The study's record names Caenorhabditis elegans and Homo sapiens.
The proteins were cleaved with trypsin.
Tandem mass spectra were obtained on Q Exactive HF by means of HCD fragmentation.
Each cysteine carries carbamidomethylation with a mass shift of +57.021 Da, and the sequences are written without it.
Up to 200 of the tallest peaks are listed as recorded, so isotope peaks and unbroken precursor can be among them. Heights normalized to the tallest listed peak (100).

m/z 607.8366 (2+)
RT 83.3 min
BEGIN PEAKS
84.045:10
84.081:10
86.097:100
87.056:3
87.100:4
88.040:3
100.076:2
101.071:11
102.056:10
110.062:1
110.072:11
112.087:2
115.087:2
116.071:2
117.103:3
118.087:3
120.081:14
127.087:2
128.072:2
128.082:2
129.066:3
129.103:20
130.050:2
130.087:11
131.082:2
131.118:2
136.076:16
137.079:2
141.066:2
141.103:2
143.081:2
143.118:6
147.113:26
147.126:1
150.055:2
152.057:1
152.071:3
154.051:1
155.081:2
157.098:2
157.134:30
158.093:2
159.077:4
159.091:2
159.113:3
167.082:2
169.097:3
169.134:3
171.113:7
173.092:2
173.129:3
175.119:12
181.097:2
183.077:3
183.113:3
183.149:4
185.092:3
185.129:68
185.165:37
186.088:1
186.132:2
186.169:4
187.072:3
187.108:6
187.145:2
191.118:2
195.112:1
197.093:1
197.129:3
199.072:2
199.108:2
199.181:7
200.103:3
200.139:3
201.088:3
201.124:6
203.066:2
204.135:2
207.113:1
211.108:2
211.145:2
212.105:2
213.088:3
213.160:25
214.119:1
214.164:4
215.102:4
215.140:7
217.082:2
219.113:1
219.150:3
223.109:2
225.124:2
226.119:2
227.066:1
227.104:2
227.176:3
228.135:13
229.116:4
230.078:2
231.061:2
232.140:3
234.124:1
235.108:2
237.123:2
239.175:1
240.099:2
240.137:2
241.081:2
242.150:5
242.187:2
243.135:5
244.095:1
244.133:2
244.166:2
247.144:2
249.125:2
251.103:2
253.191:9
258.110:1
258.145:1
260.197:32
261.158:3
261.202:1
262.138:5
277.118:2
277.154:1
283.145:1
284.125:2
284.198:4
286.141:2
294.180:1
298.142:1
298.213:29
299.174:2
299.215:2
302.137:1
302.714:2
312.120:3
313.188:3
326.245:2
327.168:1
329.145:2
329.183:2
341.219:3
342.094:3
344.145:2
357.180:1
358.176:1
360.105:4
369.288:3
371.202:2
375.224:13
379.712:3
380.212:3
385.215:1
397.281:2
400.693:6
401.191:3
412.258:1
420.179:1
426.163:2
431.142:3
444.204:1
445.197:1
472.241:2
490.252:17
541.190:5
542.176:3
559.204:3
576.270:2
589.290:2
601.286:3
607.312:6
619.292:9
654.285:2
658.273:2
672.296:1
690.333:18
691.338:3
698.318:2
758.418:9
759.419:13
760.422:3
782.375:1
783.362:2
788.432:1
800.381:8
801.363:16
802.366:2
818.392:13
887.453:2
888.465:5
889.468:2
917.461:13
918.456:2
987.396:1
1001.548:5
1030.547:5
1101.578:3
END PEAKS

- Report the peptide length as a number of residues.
  Its length is 11 residues.

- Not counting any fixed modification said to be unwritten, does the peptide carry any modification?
  Yes, the peptide has deamidation on N8.

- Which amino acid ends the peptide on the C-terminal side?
  K (lysine).

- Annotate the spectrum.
  - 84.045: E-H2O immonium
- 84.081: K-NH3 immonium
- 86.097: L/I immonium
- 87.100: L/I immonium 13C
- 88.040: D immonium
- 101.071: Q immonium
- 102.056: E immonium
- 129.103: y1-H2O
- 130.087: y1-NH3
- 147.113: y1
- 157.134: a2
- 173.092: int AE-CO
- 183.077: int AE-H2O
- 185.129: b2
- 185.165: int LV-CO
- 186.132: b2 13C
- 186.169: int LV-CO 13C
- 200.103: int QA
- 200.139: int VQ-CO
- 201.088: int AE
- 203.066: int N[Deamidated]D-CO
- 213.160: int LV
- 214.164: int LV 13C
- 228.135: int VQ
- 231.061: int N[Deamidated]D
- 242.187: y2-H2O
- 260.197: y2
- 261.202: y2 13C
- 284.198: int ALV
- 298.213: b3
- 299.174: int VQA
- 299.215: b3 13C
- 329.145: int QAE
- 341.219: int LVQ
- 342.094: int EN[Deamidated]D-H2O
- 344.145: int N[Deamidated]DI
- 360.105: int EN[Deamidated]D
- 369.288: a4
- 375.224: y3
- 397.281: b4
- 400.693: y7-H2O^2
- 401.191: y7-H2O^2 13C
- 412.258: int ALVQ
- 431.142: int AEN[Deamidated]D
- 472.241: y4-H2O
- 490.252: y4
- 601.286: y5-H2O
- 619.292: y5
- 690.333: y6
- 691.338: y6 13C
- 800.381: y7-H2O
- 801.363: y7-NH3
- 802.366: y7-NH3 13C
- 818.392: y7
- 917.461: y8
- 1030.547: y9
- 1101.578: y10

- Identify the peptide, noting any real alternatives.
  LALVQAEN[Deamidated]DIK
P(correct): 99%

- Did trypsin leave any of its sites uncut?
  The peptide contains none.